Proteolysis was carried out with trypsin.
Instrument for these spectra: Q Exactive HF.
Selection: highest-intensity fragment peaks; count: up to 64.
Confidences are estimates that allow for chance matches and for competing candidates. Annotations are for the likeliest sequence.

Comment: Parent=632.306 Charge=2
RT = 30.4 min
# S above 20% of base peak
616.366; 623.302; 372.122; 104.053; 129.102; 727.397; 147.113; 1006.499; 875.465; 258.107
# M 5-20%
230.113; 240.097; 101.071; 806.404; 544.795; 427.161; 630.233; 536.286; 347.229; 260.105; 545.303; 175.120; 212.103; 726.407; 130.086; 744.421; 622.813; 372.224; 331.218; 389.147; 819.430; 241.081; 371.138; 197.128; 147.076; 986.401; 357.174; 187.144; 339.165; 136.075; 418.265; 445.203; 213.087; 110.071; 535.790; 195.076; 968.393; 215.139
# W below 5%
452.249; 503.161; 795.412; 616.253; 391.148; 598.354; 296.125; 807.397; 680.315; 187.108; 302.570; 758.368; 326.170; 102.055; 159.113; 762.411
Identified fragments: 147.113 y1, 347.229 y3, 418.265 y4, 616.366 y6, 744.421 y7, 875.465 y8, 1006.499 y9, 258.107 b2, 389.147 b3, 129.102 y1-H2O, 130.086 y1-NH3, 598.354 y6-H2O, 726.407 y7-H2O, 727.397 y7-NH3, 240.097 b2-H2O, 241.081 b2-NH3, 371.138 b3-H2O, 372.122 b3-NH3, 503.161 b4-NH3, 630.233 b5-H2O, 986.401 b9-H2O, 101.071 a1, 230.113 a2, 623.302 precursor-H2O^2, 260.105 int(MQ), 357.174 int(PTAS), 391.148 int(MMQ), 102.055 imm E, 104.053 imm M
Shortlist:
  QEMMQPTASIK (confidence 99%)
Modifications: none
Explained intensity: 69%
Bonds covered: 7 of 10
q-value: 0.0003